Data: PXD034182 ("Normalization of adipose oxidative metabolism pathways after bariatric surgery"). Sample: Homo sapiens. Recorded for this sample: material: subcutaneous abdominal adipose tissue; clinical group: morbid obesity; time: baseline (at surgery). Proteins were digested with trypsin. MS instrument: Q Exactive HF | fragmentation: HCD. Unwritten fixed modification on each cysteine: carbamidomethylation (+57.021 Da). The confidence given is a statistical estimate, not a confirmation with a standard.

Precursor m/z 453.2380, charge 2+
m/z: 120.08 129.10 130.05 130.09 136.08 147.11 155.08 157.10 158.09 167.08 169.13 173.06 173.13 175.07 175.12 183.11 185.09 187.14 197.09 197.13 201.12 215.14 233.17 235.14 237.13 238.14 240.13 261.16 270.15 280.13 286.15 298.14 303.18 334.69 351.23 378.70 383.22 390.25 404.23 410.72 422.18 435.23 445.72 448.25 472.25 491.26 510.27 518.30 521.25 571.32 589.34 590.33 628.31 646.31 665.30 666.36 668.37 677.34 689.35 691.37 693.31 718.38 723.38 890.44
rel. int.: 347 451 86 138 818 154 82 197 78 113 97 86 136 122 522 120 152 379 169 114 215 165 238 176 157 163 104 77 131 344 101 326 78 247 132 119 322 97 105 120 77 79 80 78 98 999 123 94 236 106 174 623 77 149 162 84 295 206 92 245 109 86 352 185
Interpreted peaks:
175.12 → y1
303.18 → y2
404.23 → y3
491.26 → y4
590.33 → y5
691.37 → y6
158.09 → y1-NH3
286.15 → y2-NH3
197.09 → b2-H2O
298.14 → b3-H2O
Potential peptides:
  [Acetyl]-ATTVSTQR (99%)
Mods: acetylation on the N-terminus
Elemental formula: C36H64N12O15
Theoretical neutral mass: 904.4614 Da
Precursor mass error: +0.0 ppm
Share of listed intensity explained: 26%
Cleavages seen: 6 of 7
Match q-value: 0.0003
Source protein: Toll-interacting protein (TOLLIP, Q9H0E2)